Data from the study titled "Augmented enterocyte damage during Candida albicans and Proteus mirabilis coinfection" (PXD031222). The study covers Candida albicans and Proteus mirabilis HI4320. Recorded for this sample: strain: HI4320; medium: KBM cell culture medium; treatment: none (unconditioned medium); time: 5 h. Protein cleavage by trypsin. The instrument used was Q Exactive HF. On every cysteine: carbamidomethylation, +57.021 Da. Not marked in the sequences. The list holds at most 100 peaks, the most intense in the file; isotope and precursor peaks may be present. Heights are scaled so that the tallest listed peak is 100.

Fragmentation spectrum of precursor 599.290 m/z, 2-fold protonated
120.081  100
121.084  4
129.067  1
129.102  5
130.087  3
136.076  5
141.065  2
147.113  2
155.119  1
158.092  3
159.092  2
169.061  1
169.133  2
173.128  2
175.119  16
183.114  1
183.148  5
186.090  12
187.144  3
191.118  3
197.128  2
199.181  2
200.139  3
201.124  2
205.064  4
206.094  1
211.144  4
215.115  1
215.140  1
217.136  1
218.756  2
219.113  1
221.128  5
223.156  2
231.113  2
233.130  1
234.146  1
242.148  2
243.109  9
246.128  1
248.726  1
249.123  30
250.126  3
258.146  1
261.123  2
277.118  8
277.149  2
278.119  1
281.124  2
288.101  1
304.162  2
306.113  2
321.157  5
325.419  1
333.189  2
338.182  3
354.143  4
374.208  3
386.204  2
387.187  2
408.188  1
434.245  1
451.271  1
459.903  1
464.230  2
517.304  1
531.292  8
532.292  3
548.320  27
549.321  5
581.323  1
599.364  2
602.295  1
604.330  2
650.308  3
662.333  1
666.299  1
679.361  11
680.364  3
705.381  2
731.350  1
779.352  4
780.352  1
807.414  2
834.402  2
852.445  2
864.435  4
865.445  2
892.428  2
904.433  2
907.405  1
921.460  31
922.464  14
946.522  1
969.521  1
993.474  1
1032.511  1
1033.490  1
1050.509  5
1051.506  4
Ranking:
* FEGGQMPLYR (confidence 99%)
Elemental formula: C54H80N14O15S; Matched intensity: 71%; Protein match: Large ribosomal subunit protein uL15 (rplO, B4F1K3); Protein positions: 50-59; Taxon: Proteus mirabilis; Termini: one end was not made by the enzyme; Residues whose order the peaks leave open: none
Annotation:
120.08: imm(F)
121.08: imm(F) M+1
136.08: imm(Y)
158.09: y1-NH3
175.12: y1
183.15: internal-PL-CO
211.14: internal-PL
243.11: internal-GGQ
249.12: a2
250.13: a2 M+1
277.12: b2
278.12: b2 M+1
321.16: y2-NH3
338.18: y2
374.21: internal-PLY
434.25: y3-NH3
451.27: y3
531.29: y4-NH3
532.29: y4-NH3 M+1
548.32: y4
549.32: y4 M+1
662.33: y5-NH3
679.36: y5
680.36: y5 M+1
807.41: y6
864.44: y7
865.45: y7 M+1
904.43: y8-NH3
921.46: y8
922.46: y8 M+1
1033.49: y9-NH3
1050.51: y9
1051.51: y9 M+1